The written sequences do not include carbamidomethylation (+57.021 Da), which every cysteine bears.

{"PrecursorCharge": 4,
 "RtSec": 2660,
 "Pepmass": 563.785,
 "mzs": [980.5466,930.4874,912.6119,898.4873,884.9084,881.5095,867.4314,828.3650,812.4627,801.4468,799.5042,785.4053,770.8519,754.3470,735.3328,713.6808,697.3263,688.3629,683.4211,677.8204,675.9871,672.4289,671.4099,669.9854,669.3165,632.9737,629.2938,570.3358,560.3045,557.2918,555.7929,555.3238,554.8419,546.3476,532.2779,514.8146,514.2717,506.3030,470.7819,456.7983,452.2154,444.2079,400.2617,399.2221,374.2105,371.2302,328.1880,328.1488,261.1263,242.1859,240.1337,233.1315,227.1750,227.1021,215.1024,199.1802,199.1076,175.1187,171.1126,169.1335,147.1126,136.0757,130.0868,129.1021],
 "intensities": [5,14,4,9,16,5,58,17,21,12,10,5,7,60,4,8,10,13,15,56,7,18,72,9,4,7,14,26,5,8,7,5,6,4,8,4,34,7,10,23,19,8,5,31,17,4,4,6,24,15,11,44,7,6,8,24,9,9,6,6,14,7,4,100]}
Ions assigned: 677.8204 -> y11++; 399.2221 -> y6++; 199.1802 -> a2; 452.2154 -> y11+++; 828.3650 -> y14++; 884.9084 -> y15++; 629.2938 -> y10++; 898.4873 -> b8; 175.1187 -> y1; 713.6808 -> y18+++; 675.9871 -> y17+++; 227.1750 -> b2; 632.9737 -> y16+++; 770.8519 -> y13++; 735.3328 -> y12++; 371.2302 -> int(IEK)
Call: IIEKIDADPESEDVRHTER
Reliability: 0.99
Also possible: none
Formula: C94H154N28O36 | Protein match: Vitamin B12-dependent ribonucleotide reductase (DWX27_15670, A0A3E4KYZ8) | Location: 360-378 | Species: Bacteroides intestinalis | Residues whose order the peaks leave open: E10-D13, V14-E18
Probably mixed in: VDLKPVQTVK [z=2] - 147.1126 -> y1; 215.1024 -> b2; 328.1880 -> b3; 671.4099 -> y6; 799.5042 -> y7; 881.5095 -> b8

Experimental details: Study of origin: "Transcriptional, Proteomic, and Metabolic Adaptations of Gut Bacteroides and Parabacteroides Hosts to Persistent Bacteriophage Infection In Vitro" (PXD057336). The protease here was trypsin. Tandem mass spectra were obtained on Orbitrap Exploris 480 by means of HCD fragmentation.